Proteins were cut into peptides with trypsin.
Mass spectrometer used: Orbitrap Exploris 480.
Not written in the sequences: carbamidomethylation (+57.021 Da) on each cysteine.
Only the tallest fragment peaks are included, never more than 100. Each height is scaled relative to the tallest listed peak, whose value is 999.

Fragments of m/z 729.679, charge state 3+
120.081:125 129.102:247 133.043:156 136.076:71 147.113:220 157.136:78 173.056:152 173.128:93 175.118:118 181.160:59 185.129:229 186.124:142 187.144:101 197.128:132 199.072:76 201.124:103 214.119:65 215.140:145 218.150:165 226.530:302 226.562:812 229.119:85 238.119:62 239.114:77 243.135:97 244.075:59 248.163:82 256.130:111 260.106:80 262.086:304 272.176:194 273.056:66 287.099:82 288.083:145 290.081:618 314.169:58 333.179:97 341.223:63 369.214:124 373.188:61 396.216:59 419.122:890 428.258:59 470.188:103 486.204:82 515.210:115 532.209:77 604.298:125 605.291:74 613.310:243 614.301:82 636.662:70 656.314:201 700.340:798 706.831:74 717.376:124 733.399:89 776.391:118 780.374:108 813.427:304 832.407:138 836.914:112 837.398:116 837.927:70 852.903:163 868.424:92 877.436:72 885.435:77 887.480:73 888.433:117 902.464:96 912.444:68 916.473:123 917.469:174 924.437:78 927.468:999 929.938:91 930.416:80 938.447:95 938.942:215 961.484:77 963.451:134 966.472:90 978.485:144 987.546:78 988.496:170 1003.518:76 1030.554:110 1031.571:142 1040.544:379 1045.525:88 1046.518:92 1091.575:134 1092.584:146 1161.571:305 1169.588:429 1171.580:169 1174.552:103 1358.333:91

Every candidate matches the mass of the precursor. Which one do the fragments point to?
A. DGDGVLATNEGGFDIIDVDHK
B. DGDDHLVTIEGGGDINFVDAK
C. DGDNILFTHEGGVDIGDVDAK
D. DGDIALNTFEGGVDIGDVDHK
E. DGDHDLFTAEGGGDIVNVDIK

C, peptide DGDNILFTHEGGVDIGDVDAK.

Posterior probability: 99%
Assigned peaks: immonium F = 120.08, y(1)-H2O = 129.10, y(1) = 147.11, b(2) = 173.06, y(2)-NH3 = 201.12, y(2) = 218.15, b(3) = 288.08, y(3) = 333.18, b(5) = 515.21, y(6) = 604.30, y(13)++ = 656.31, y(14)++ = 706.83, y(7) = 717.38, y(15)++ = 780.37, y(8) = 832.41, y(16)++ = 836.91, y(10) = 988.50, y(11) = 1045.53, y(12) = 1174.55
Further peaks fit a co-eluting peptide: CEEINISGSFFR (2+), giving y(1) = 175.12, b(2) = 290.08, b(3) = 419.12, b(4) = 532.21, y(5) = 613.31, y(6) = 700.34, y(7) = 813.43, y(8) = 927.47